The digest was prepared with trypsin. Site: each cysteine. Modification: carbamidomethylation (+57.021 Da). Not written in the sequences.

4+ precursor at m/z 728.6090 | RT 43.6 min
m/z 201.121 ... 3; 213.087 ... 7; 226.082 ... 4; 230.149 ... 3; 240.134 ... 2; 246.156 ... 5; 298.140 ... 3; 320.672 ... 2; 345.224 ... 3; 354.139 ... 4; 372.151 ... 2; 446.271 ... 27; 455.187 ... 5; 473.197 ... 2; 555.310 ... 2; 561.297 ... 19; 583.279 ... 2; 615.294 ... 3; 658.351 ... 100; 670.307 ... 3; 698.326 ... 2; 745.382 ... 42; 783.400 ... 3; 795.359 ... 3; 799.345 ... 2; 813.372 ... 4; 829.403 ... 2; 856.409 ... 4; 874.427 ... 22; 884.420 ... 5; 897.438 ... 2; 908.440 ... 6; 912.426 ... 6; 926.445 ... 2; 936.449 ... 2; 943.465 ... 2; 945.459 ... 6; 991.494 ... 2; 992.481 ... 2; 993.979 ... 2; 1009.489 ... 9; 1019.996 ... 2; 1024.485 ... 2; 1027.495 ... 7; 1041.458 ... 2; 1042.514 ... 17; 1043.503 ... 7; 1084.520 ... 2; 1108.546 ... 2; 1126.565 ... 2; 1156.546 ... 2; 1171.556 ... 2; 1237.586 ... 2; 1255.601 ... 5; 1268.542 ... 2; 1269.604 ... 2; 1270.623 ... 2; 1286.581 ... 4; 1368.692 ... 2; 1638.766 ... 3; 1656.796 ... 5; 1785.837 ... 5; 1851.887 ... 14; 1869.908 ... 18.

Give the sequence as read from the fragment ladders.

The precursor has m/z 728.6090 and charge 4+, which gives a neutral mass of 2910.407 Da.

y ions: C-terminus first, starting mass water plus a proton (19.018):
y2 246.156: +227.138 = a gap consistent with A + R, or L/I + N, or Q + V
y3 345.224: +99.068 = V
y4 446.271: +101.047 = T
y5 561.297: +115.026 = D
y6 658.351: +97.054 = P
y7 745.382: +87.031 = S
y8 874.427: +129.045 = E
y9 945.459: +71.032 = A
y10 1042.514: +97.055 = P
y11 1171.556: +129.042 = E
y12 1286.581: +115.025 = D
y 1656.796: +370.215 = a gap of unknown composition
y 1785.837: +129.041 = E
From: last y ion; to: whole peptide (MH+); difference: 1125.58 = a gap of unknown composition

b ladder, read from the N-terminal end, beginning with a proton (1.007):
b 372.151: +371.144 = a gap of unknown composition
b 473.197: +101.046 = T
b 813.372: +340.175 = a gap of unknown composition
b 926.445: +113.073 = L/I
b 1027.495: +101.050 = T
b 1126.565: +99.070 = V
b 1255.601: +129.036 = E
b 1368.692: +113.091 = L/I
b 1869.908: +501.216 = a gap of unknown composition

Given the precursor mass, the b ion at 1368.692 and the y ion at 1286.581 break bonds that are 257.15 apart: a gap consistent with E + K, or R + T

These steps get as far as [371.144 Da]T[340.175 Da]LTVEL[257.15 Da]DEPAESPDTV[227.138 Da], leaving the gaps open. L = Leu or Ile.

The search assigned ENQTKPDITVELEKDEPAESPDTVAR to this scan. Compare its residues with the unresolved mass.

Gap 371.144 -> ENQ (371.144)
Gap 340.175 -> KPD (340.175)
Gap 257.15 -> EK (257.138)
Gap 227.138 -> AR (227.138)
The peptide's calculated mass is 2910.409 Da.

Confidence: confident, 99%
Annotation: 246.16 is y2, 345.22 is y3, 446.27 is y4, 561.30 is y5, 658.35 is y6, 745.38 is y7, 874.43 is y8, 945.46 is y9, 1042.51 is y10, 1171.56 is y11, 1286.58 is y12, 1656.80 is y15, 1785.84 is y16, 1270.62 is y23^2, 372.15 is b3, 473.20 is b4, 813.37 is b7, 926.45 is b8, 1027.50 is b9, 1126.57 is b10, 1255.60 is b11, 1368.69 is b12, 1869.91 is b16, 856.41 is b23^3, 320.67 is y6-H2O^2, 1638.77 is y15-H2O, 884.42 is y16-H2O^2, 226.08 is b2-H2O, 354.14 is b3-H2O, 455.19 is b4-H2O, 583.28 is b5-H2O, 795.36 is b7-H2O, 908.44 is b8-H2O, 1009.49 is b9-H2O, 1108.55 is b10-H2O, 1237.59 is b11-H2O, 1851.89 is b16-H2O, 201.12 is internal TV, 213.09 is internal PD, 230.15 is internal TK, 298.14 is internal EPA